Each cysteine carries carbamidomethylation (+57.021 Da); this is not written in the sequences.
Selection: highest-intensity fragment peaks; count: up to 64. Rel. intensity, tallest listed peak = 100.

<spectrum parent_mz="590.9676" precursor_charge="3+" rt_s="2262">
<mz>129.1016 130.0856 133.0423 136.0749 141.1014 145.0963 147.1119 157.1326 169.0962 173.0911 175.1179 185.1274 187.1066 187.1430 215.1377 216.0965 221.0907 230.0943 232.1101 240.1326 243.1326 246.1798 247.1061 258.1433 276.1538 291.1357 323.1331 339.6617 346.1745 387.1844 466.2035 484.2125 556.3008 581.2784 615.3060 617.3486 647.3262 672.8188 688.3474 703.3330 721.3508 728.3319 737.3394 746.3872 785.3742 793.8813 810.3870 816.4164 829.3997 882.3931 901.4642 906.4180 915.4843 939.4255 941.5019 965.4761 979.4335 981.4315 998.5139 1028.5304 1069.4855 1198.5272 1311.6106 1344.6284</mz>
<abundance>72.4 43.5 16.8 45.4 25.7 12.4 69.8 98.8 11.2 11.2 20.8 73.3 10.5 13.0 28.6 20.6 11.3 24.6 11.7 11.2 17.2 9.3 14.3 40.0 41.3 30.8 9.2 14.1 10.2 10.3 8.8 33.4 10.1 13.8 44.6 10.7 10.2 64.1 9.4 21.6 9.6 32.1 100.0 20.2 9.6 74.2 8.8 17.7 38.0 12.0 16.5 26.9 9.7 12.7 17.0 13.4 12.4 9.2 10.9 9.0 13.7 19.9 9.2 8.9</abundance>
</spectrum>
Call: LAIEDSNSPRPSVEEK
Certainty: 0.99
Formula: C74H123N21O29 | Precursor error: +0.8 ppm | Matched intensity: 59% | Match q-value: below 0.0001 | Source protein: Regulation of nuclear pre-mRNA domain containing 1B (RPRD1B, A0A671TKP3) | Location: 127-142 | Residues whose order the peaks leave open: S6-N7, P9-R10, P11-E14
Ions assigned: 737.34 (y13(2+)) | 157.13 (a2) | 793.88 (y14(2+)) | 185.13 (b2) | 129.10 (y1-H2O) | 147.11 (y1) | 672.82 (y12(2+)) | 615.31 (y11(2+)) | 130.09 (y1-NH3) | 276.15 (y2) | 258.14 (y2-H2O) | 829.40 (y15(2+)) | 728.33 (y13-H2O(2+)) | 215.14 (int. IE-CO) | 243.13 (int. IE) | 941.50 (y8) | 169.10 (int. SV-H2O) | 187.11 (int. SV) | 387.18 (y3-H2O) | 785.37 (y14-NH3(2+)) | 688.35 (y6) | 1028.53 (y9) | 1344.63 (y12)

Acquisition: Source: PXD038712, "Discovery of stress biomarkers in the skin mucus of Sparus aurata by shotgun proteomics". The sample under study is from Sparus aurata. Sample details: material: skin mucus; treatment: hypoxia. Digested with trypsin. Run on Q Exactive.